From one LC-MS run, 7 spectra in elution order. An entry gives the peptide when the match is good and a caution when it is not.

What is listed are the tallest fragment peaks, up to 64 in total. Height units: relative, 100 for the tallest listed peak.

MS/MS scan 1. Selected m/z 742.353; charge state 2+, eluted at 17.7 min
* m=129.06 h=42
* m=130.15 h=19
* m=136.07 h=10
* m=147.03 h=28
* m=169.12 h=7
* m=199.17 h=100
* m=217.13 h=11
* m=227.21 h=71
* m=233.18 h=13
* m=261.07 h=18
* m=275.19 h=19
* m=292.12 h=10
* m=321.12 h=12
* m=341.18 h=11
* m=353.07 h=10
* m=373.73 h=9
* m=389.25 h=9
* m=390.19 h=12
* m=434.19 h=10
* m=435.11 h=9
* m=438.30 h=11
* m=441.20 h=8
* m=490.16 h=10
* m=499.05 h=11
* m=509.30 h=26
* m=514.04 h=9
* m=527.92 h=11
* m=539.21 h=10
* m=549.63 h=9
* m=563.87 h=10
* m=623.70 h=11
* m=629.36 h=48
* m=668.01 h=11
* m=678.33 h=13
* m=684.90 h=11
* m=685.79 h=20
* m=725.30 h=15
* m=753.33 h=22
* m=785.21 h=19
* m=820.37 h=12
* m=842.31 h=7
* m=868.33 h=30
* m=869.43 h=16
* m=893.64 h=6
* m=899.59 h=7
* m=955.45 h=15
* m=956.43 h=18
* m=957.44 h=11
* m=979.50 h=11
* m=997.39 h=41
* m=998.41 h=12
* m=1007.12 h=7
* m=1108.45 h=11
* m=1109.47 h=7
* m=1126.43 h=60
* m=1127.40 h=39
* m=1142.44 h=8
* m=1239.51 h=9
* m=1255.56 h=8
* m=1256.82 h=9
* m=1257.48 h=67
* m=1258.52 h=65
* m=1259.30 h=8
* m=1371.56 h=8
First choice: LLMEEDEDAYKK
Conf.: near certain
Peak labels:
* m=129.06 h=42 = y1-H2O
* m=130.15 h=19 = ?
* m=136.07 h=10 = Imm-Y
* m=147.03 h=28 = y1
* m=169.12 h=7 = ?
* m=199.17 h=100 = a2
* m=217.13 h=11 = ?
* m=227.21 h=71 = b2
* m=233.18 h=13 = ?
* m=261.07 h=18 = ?
* m=275.19 h=19 = y2
* m=292.12 h=10 = ?
* m=321.12 h=12 = ?
* m=341.18 h=11 = b3-NH3
* m=353.07 h=10 = ?
* m=373.73 h=9 = ?
* m=389.25 h=9 = ?
* m=390.19 h=12 = ?
* m=434.19 h=10 = ?
* m=435.11 h=9 = ?
* m=438.30 h=11 = y3
* m=441.20 h=8 = ?
* m=490.16 h=10 = ?
* m=499.05 h=11 = ?
* m=509.30 h=26 = y4
* m=514.04 h=9 = ?
* m=527.92 h=11 = ?
* m=539.21 h=10 = ?
* m=549.63 h=9 = ?
* m=563.87 h=10 = y9²⁺
* m=623.70 h=11 = ?
* m=629.36 h=48 = y10²⁺
* m=668.01 h=11 = ?
* m=678.33 h=13 = ?
* m=684.90 h=11 = ?
* m=685.79 h=20 = y11²⁺
* m=725.30 h=15 = ?
* m=753.33 h=22 = y6
* m=785.21 h=19 = ?
* m=820.37 h=12 = ?
* m=842.31 h=7 = b7-H2O
* m=868.33 h=30 = y7
* m=869.43 h=16 = y7 13C
* m=893.64 h=6 = ?
* m=899.59 h=7 = ?
* m=955.45 h=15 = ?
* m=956.43 h=18 = ?
* m=957.44 h=11 = ?
* m=979.50 h=11 = ?
* m=997.39 h=41 = y8
* m=998.41 h=12 = y8 13C
* m=1007.12 h=7 = ?
* m=1108.45 h=11 = y9-H2O
* m=1109.47 h=7 = ?
* m=1126.43 h=60 = y9
* m=1127.40 h=39 = y9 13C
* m=1142.44 h=8 = ?
* m=1239.51 h=9 = y10-H2O
* m=1255.56 h=8 = ?
* m=1256.82 h=9 = ?
* m=1257.48 h=67 = y10
* m=1258.52 h=65 = y10 13C
* m=1259.30 h=8 = ?
* m=1371.56 h=8 = ?

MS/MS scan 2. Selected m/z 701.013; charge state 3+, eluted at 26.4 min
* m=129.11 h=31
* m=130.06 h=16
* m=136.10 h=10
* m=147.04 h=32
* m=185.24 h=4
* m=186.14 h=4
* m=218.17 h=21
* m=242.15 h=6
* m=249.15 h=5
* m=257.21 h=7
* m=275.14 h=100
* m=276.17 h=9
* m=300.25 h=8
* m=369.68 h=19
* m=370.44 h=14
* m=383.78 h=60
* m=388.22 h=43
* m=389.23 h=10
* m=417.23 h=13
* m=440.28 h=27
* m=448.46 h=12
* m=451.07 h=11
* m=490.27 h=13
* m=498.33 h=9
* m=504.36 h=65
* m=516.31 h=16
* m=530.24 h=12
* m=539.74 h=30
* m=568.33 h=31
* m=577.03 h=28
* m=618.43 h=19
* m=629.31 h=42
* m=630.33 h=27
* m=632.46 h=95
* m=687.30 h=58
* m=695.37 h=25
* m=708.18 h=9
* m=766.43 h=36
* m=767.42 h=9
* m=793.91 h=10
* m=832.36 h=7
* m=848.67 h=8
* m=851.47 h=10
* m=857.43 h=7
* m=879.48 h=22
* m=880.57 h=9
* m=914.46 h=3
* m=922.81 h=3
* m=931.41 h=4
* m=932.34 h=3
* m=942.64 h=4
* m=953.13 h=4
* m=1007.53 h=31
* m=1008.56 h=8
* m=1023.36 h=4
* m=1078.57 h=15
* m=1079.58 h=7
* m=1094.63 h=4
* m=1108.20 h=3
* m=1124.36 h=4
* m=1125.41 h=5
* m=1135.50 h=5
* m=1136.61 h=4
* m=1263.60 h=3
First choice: SEDYKEITQKLSFPMER
Conf.: toss-up
Peak labels:
* m=129.11 h=31 = ?
* m=130.06 h=16 = ?
* m=136.10 h=10 = Imm-Y
* m=147.04 h=32 = ?
* m=185.24 h=4 = ?
* m=186.14 h=4 = ?
* m=218.17 h=21 = y3²⁺
* m=242.15 h=6 = ?
* m=249.15 h=5 = ?
* m=257.21 h=7 = ?
* m=275.14 h=100 = ?
* m=276.17 h=9 = ?
* m=300.25 h=8 = ?
* m=369.68 h=19 = ?
* m=370.44 h=14 = ?
* m=383.78 h=60 = y6²⁺
* m=388.22 h=43 = ?
* m=389.23 h=10 = ?
* m=417.23 h=13 = y3-H2O
* m=440.28 h=27 = ?
* m=448.46 h=12 = ?
* m=451.07 h=11 = ?
* m=490.27 h=13 = ?
* m=498.33 h=9 = ?
* m=504.36 h=65 = y8²⁺
* m=516.31 h=16 = ?
* m=530.24 h=12 = ?
* m=539.74 h=30 = ?
* m=568.33 h=31 = y9²⁺
* m=577.03 h=28 = ?
* m=618.43 h=19 = ?
* m=629.31 h=42 = y15³⁺
* m=630.33 h=27 = ?
* m=632.46 h=95 = ?
* m=687.30 h=58 = ?
* m=695.37 h=25 = p-H2O³⁺
* m=708.18 h=9 = ?
* m=766.43 h=36 = y6
* m=767.42 h=9 = y6 13C
* m=793.91 h=10 = ?
* m=832.36 h=7 = ?
* m=848.67 h=8 = ?
* m=851.47 h=10 = ?
* m=857.43 h=7 = ?
* m=879.48 h=22 = y7
* m=880.57 h=9 = y7 13C
* m=914.46 h=3 = ?
* m=922.81 h=3 = ?
* m=931.41 h=4 = ?
* m=932.34 h=3 = ?
* m=942.64 h=4 = ?
* m=953.13 h=4 = ?
* m=1007.53 h=31 = y8 or y16²⁺
* m=1008.56 h=8 = ?
* m=1023.36 h=4 = ?
* m=1078.57 h=15 = ?
* m=1079.58 h=7 = ?
* m=1094.63 h=4 = b9
* m=1108.20 h=3 = ?
* m=1124.36 h=4 = ?
* m=1125.41 h=5 = ?
* m=1135.50 h=5 = y9
* m=1136.61 h=4 = y9 13C
* m=1263.60 h=3 = ?

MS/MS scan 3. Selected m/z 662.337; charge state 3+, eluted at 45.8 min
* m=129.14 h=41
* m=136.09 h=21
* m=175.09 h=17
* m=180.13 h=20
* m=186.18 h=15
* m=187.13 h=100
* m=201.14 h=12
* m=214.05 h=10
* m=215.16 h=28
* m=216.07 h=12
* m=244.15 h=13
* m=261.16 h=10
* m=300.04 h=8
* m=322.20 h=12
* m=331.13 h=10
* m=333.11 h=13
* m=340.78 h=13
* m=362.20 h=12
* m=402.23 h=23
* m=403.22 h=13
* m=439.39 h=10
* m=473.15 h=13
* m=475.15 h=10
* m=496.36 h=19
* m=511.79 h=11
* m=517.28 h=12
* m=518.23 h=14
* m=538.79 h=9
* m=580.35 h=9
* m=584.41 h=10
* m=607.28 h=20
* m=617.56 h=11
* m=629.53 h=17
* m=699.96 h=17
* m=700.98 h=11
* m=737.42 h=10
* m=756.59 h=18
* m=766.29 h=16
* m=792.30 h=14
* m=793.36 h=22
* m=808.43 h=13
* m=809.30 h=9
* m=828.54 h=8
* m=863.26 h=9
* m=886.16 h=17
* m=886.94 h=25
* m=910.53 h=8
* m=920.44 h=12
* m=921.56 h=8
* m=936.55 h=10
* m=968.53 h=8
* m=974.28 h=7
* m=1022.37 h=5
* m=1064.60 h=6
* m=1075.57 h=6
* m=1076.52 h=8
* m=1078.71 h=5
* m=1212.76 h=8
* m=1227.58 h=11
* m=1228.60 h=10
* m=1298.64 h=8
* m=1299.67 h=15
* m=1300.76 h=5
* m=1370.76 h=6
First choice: TIADSQAAYQQAFDISKK
Conf.: near certain
Peak labels:
* m=129.14 h=41 = y1-H2O
* m=136.09 h=21 = Imm-Y
* m=175.09 h=17 = ?
* m=180.13 h=20 = ?
* m=186.18 h=15 = ?
* m=187.13 h=100 = a2
* m=201.14 h=12 = ?
* m=214.05 h=10 = ?
* m=215.16 h=28 = b2
* m=216.07 h=12 = ?
* m=244.15 h=13 = ?
* m=261.16 h=10 = ?
* m=300.04 h=8 = ?
* m=322.20 h=12 = ?
* m=331.13 h=10 = ?
* m=333.11 h=13 = ?
* m=340.78 h=13 = ?
* m=362.20 h=12 = y3
* m=402.23 h=23 = ?
* m=403.22 h=13 = ?
* m=439.39 h=10 = ?
* m=473.15 h=13 = ?
* m=475.15 h=10 = y4
* m=496.36 h=19 = ?
* m=511.79 h=11 = ?
* m=517.28 h=12 = ?
* m=518.23 h=14 = ?
* m=538.79 h=9 = ?
* m=580.35 h=9 = b11-H2O²⁺
* m=584.41 h=10 = ?
* m=607.28 h=20 = ?
* m=617.56 h=11 = ?
* m=629.53 h=17 = ?
* m=699.96 h=17 = ?
* m=700.98 h=11 = ?
* m=737.42 h=10 = y6
* m=756.59 h=18 = ?
* m=766.29 h=16 = ?
* m=792.30 h=14 = ?
* m=793.36 h=22 = y14²⁺
* m=808.43 h=13 = y7
* m=809.30 h=9 = ?
* m=828.54 h=8 = ?
* m=863.26 h=9 = ?
* m=886.16 h=17 = y16²⁺
* m=886.94 h=25 = ?
* m=910.53 h=8 = ?
* m=920.44 h=12 = b17²⁺
* m=921.56 h=8 = ?
* m=936.55 h=10 = y8
* m=968.53 h=8 = ?
* m=974.28 h=7 = ?
* m=1022.37 h=5 = ?
* m=1064.60 h=6 = y9
* m=1075.57 h=6 = ?
* m=1076.52 h=8 = ?
* m=1078.71 h=5 = ?
* m=1212.76 h=8 = ?
* m=1227.58 h=11 = y10
* m=1228.60 h=10 = y10 13C
* m=1298.64 h=8 = y11
* m=1299.67 h=15 = ?
* m=1300.76 h=5 = ?
* m=1370.76 h=6 = ?

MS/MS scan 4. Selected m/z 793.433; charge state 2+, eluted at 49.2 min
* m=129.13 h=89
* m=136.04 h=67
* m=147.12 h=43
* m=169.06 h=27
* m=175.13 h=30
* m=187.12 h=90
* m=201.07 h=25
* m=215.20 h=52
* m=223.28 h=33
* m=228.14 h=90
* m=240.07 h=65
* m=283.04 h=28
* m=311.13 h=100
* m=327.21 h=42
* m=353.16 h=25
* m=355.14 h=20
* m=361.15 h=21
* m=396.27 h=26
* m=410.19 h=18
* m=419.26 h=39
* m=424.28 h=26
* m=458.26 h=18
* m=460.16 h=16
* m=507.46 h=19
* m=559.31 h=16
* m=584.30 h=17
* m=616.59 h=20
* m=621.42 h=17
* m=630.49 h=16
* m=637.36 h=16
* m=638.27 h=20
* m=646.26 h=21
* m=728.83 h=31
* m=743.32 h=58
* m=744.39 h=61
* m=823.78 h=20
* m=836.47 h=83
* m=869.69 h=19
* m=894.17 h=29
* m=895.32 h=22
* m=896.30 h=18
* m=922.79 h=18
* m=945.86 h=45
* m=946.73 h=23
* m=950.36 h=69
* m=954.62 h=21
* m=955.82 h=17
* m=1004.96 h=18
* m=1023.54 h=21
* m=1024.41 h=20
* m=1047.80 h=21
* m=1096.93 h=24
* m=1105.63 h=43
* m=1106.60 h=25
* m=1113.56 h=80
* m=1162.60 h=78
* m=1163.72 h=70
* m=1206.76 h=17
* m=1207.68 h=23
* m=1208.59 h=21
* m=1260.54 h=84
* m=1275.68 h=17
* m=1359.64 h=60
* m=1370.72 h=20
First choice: APAAIGPYSQAVVVDK
Conf.: near certain
Peak labels:
* m=129.13 h=89 = y1-H2O
* m=136.04 h=67 = Imm-Y
* m=147.12 h=43 = y1
* m=169.06 h=27 = b2
* m=175.13 h=30 = ?
* m=187.12 h=90 = ?
* m=201.07 h=25 = ?
* m=215.20 h=52 = ?
* m=223.28 h=33 = ?
* m=228.14 h=90 = ?
* m=240.07 h=65 = b3
* m=283.04 h=28 = ?
* m=311.13 h=100 = b4
* m=327.21 h=42 = ?
* m=353.16 h=25 = ?
* m=355.14 h=20 = ?
* m=361.15 h=21 = y3
* m=396.27 h=26 = a5
* m=410.19 h=18 = ?
* m=419.26 h=39 = ?
* m=424.28 h=26 = b5
* m=458.26 h=18 = ?
* m=460.16 h=16 = y4
* m=507.46 h=19 = ?
* m=559.31 h=16 = y5
* m=584.30 h=17 = ?
* m=616.59 h=20 = ?
* m=621.42 h=17 = ?
* m=630.49 h=16 = y6
* m=637.36 h=16 = ?
* m=638.27 h=20 = y12²⁺
* m=646.26 h=21 = ?
* m=728.83 h=31 = ?
* m=743.32 h=58 = ?
* m=744.39 h=61 = ?
* m=823.78 h=20 = ?
* m=836.47 h=83 = ?
* m=869.69 h=19 = ?
* m=894.17 h=29 = ?
* m=895.32 h=22 = ?
* m=896.30 h=18 = ?
* m=922.79 h=18 = ?
* m=945.86 h=45 = ?
* m=946.73 h=23 = ?
* m=950.36 h=69 = ?
* m=954.62 h=21 = ?
* m=955.82 h=17 = ?
* m=1004.96 h=18 = ?
* m=1023.54 h=21 = ?
* m=1024.41 h=20 = ?
* m=1047.80 h=21 = ?
* m=1096.93 h=24 = ?
* m=1105.63 h=43 = y10
* m=1106.60 h=25 = y10 13C
* m=1113.56 h=80 = ?
* m=1162.60 h=78 = y11
* m=1163.72 h=70 = y11 13C
* m=1206.76 h=17 = ?
* m=1207.68 h=23 = b13-H2O
* m=1208.59 h=21 = ?
* m=1260.54 h=84 = ?
* m=1275.68 h=17 = y12
* m=1359.64 h=60 = ?
* m=1370.72 h=20 = ?

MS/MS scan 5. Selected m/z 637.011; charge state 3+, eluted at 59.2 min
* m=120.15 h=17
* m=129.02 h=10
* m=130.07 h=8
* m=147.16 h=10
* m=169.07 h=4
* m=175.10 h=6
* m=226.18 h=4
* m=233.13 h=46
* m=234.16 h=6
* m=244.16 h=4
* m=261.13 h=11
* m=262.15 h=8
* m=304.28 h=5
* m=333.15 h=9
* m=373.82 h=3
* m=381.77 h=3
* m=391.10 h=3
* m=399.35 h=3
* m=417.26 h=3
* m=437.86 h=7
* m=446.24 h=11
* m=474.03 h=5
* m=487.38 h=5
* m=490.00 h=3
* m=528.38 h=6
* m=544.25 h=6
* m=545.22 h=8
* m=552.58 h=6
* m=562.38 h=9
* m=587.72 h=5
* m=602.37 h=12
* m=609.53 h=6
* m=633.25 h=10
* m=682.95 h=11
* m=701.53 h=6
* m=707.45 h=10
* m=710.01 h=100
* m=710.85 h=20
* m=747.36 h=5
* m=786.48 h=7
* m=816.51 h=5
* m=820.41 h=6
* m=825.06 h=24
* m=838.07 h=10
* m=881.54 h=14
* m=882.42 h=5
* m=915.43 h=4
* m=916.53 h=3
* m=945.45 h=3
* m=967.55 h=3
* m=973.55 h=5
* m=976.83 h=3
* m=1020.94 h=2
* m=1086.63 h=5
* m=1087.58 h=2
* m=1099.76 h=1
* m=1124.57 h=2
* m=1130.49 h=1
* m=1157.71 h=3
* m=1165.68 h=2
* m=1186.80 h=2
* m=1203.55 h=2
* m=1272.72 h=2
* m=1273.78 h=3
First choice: FIDDPRHIEIQVLADK
Conf.: near certain
Peak labels:
* m=120.15 h=17 = Imm-F
* m=129.02 h=10 = y1-H2O
* m=130.07 h=8 = ?
* m=147.16 h=10 = y1
* m=169.07 h=4 = ?
* m=175.10 h=6 = ?
* m=226.18 h=4 = ?
* m=233.13 h=46 = a2
* m=234.16 h=6 = ?
* m=244.16 h=4 = ?
* m=261.13 h=11 = b2
* m=262.15 h=8 = ?
* m=304.28 h=5 = ?
* m=333.15 h=9 = y3
* m=373.82 h=3 = ?
* m=381.77 h=3 = ?
* m=391.10 h=3 = ?
* m=399.35 h=3 = ?
* m=417.26 h=3 = ?
* m=437.86 h=7 = ?
* m=446.24 h=11 = y4
* m=474.03 h=5 = ?
* m=487.38 h=5 = ?
* m=490.00 h=3 = ?
* m=528.38 h=6 = y5-NH3
* m=544.25 h=6 = ?
* m=545.22 h=8 = y5
* m=552.58 h=6 = ?
* m=562.38 h=9 = b9²⁺
* m=587.72 h=5 = ?
* m=602.37 h=12 = ?
* m=609.53 h=6 = ?
* m=633.25 h=10 = ?
* m=682.95 h=11 = b11²⁺
* m=701.53 h=6 = ?
* m=707.45 h=10 = ?
* m=710.01 h=100 = y12²⁺
* m=710.85 h=20 = ?
* m=747.36 h=5 = ?
* m=786.48 h=7 = y7
* m=816.51 h=5 = ?
* m=820.41 h=6 = ?
* m=825.06 h=24 = y14²⁺
* m=838.07 h=10 = ?
* m=881.54 h=14 = y15²⁺ or b7
* m=882.42 h=5 = ?
* m=915.43 h=4 = y8
* m=916.53 h=3 = y8 13C
* m=945.45 h=3 = ?
* m=967.55 h=3 = ?
* m=973.55 h=5 = ?
* m=976.83 h=3 = ?
* m=1020.94 h=2 = ?
* m=1086.63 h=5 = ?
* m=1087.58 h=2 = ?
* m=1099.76 h=1 = ?
* m=1124.57 h=2 = ?
* m=1130.49 h=1 = ?
* m=1157.71 h=3 = ?
* m=1165.68 h=2 = y10
* m=1186.80 h=2 = ?
* m=1203.55 h=2 = ?
* m=1272.72 h=2 = ?
* m=1273.78 h=3 = ?

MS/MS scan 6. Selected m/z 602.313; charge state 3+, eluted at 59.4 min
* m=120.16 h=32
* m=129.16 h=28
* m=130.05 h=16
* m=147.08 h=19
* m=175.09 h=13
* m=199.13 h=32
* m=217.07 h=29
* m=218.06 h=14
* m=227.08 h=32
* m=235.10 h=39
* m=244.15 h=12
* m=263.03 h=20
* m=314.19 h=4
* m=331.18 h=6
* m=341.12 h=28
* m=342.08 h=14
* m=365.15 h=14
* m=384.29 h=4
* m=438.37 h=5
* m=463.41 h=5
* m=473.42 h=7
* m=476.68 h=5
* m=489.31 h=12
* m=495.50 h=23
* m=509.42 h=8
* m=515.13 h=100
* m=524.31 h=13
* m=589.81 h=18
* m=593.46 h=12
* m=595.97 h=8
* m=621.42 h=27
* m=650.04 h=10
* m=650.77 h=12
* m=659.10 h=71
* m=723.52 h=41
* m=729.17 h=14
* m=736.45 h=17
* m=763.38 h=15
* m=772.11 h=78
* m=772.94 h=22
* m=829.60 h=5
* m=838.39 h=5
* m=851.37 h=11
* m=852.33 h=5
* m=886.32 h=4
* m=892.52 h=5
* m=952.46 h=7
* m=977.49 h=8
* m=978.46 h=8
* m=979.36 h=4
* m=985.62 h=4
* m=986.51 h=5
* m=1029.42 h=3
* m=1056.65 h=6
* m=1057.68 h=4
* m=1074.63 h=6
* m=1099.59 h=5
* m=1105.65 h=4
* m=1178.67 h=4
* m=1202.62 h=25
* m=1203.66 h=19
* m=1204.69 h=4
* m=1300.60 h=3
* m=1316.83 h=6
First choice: FDPENPQTLRLEFAK
Conf.: near certain
Peak labels:
* m=120.16 h=32 = Imm-F
* m=129.16 h=28 = ?
* m=130.05 h=16 = ?
* m=147.08 h=19 = y1
* m=175.09 h=13 = ?
* m=199.13 h=32 = ?
* m=217.07 h=29 = ?
* m=218.06 h=14 = y2
* m=227.08 h=32 = ?
* m=235.10 h=39 = a2
* m=244.15 h=12 = ?
* m=263.03 h=20 = b2
* m=314.19 h=4 = ?
* m=331.18 h=6 = ?
* m=341.12 h=28 = ?
* m=342.08 h=14 = ?
* m=365.15 h=14 = y3
* m=384.29 h=4 = ?
* m=438.37 h=5 = ?
* m=463.41 h=5 = ?
* m=473.42 h=7 = ?
* m=476.68 h=5 = ?
* m=489.31 h=12 = y8²⁺
* m=495.50 h=23 = ?
* m=509.42 h=8 = ?
* m=515.13 h=100 = y13³⁺
* m=524.31 h=13 = ?
* m=589.81 h=18 = ?
* m=593.46 h=12 = ?
* m=595.97 h=8 = ?
* m=621.42 h=27 = ?
* m=650.04 h=10 = y11-H2O²⁺
* m=650.77 h=12 = ?
* m=659.10 h=71 = y11²⁺
* m=723.52 h=41 = y12²⁺
* m=729.17 h=14 = ?
* m=736.45 h=17 = ?
* m=763.38 h=15 = y6
* m=772.11 h=78 = y13²⁺
* m=772.94 h=22 = ?
* m=829.60 h=5 = y14²⁺
* m=838.39 h=5 = ?
* m=851.37 h=11 = ?
* m=852.33 h=5 = ?
* m=886.32 h=4 = ?
* m=892.52 h=5 = ?
* m=952.46 h=7 = ?
* m=977.49 h=8 = y8
* m=978.46 h=8 = ?
* m=979.36 h=4 = ?
* m=985.62 h=4 = ?
* m=986.51 h=5 = ?
* m=1029.42 h=3 = ?
* m=1056.65 h=6 = ?
* m=1057.68 h=4 = ?
* m=1074.63 h=6 = ?
* m=1099.59 h=5 = ?
* m=1105.65 h=4 = y9
* m=1178.67 h=4 = ?
* m=1202.62 h=25 = y10
* m=1203.66 h=19 = y10 13C
* m=1204.69 h=4 = ?
* m=1300.60 h=3 = ?
* m=1316.83 h=6 = ?

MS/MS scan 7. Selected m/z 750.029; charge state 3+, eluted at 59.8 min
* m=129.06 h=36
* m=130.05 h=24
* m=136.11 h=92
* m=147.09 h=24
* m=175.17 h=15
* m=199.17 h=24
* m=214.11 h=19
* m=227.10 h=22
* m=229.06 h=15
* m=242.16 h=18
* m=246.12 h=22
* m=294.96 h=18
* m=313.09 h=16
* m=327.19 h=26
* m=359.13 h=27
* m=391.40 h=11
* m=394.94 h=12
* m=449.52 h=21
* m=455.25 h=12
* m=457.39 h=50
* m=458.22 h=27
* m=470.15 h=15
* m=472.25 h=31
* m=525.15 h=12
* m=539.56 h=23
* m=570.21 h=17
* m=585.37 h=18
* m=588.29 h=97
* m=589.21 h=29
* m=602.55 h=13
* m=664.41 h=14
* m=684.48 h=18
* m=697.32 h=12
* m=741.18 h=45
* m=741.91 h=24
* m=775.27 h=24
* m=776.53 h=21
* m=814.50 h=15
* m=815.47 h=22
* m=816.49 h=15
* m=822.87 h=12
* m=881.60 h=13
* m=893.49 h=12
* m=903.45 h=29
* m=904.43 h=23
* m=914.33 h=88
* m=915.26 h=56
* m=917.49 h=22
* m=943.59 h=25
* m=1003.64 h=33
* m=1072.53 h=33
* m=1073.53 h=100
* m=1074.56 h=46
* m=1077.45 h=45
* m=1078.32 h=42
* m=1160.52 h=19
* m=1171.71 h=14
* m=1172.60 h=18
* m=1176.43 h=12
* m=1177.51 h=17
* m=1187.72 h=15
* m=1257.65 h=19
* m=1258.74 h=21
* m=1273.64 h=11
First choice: SRDNDPNDYVEQDDILIVK
Conf.: near certain
Peak labels:
* m=129.06 h=36 = y1-H2O
* m=130.05 h=24 = ?
* m=136.11 h=92 = Imm-Y
* m=147.09 h=24 = y1
* m=175.17 h=15 = ?
* m=199.17 h=24 = ?
* m=214.11 h=19 = ?
* m=227.10 h=22 = b2-NH3
* m=229.06 h=15 = y2-NH3
* m=242.16 h=18 = ?
* m=246.12 h=22 = y2
* m=294.96 h=18 = ?
* m=313.09 h=16 = ?
* m=327.19 h=26 = ?
* m=359.13 h=27 = b3 or y3
* m=391.40 h=11 = ?
* m=394.94 h=12 = ?
* m=449.52 h=21 = ?
* m=455.25 h=12 = b4-H2O or y4-NH3
* m=457.39 h=50 = ?
* m=458.22 h=27 = ?
* m=470.15 h=15 = ?
* m=472.25 h=31 = y4
* m=525.15 h=12 = ?
* m=539.56 h=23 = b9²⁺
* m=570.21 h=17 = b5-H2O
* m=585.37 h=18 = y5
* m=588.29 h=97 = b5
* m=589.21 h=29 = b5 13C
* m=602.55 h=13 = ?
* m=664.41 h=14 = ?
* m=684.48 h=18 = ?
* m=697.32 h=12 = ?
* m=741.18 h=45 = ?
* m=741.91 h=24 = ?
* m=775.27 h=24 = b13²⁺
* m=776.53 h=21 = ?
* m=814.50 h=15 = ?
* m=815.47 h=22 = y7
* m=816.49 h=15 = y7 13C
* m=822.87 h=12 = ?
* m=881.60 h=13 = ?
* m=893.49 h=12 = ?
* m=903.45 h=29 = ?
* m=904.43 h=23 = ?
* m=914.33 h=88 = b8
* m=915.26 h=56 = b8 13C
* m=917.49 h=22 = ?
* m=943.59 h=25 = y8
* m=1003.64 h=33 = ?
* m=1072.53 h=33 = y9
* m=1073.53 h=100 = ?
* m=1074.56 h=46 = ?
* m=1077.45 h=45 = b9
* m=1078.32 h=42 = ?
* m=1160.52 h=19 = ?
* m=1171.71 h=14 = y10
* m=1172.60 h=18 = ?
* m=1176.43 h=12 = b10
* m=1177.51 h=17 = ?
* m=1187.72 h=15 = ?
* m=1257.65 h=19 = ?
* m=1258.74 h=21 = ?
* m=1273.64 h=11 = ?

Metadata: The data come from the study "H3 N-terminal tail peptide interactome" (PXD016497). Species sampled: Xenopus laevis. Recorded for this sample: material: egg extract; extract: biotinylated H3.3 N-terminal tail peptide pull-down, streptavidin beads. Protease: trypsin. The measurements used Orbitrap Fusion as the mass spectrometer and HCD for fragmentation. Expect fragment mass errors of up to 0.5 m/z.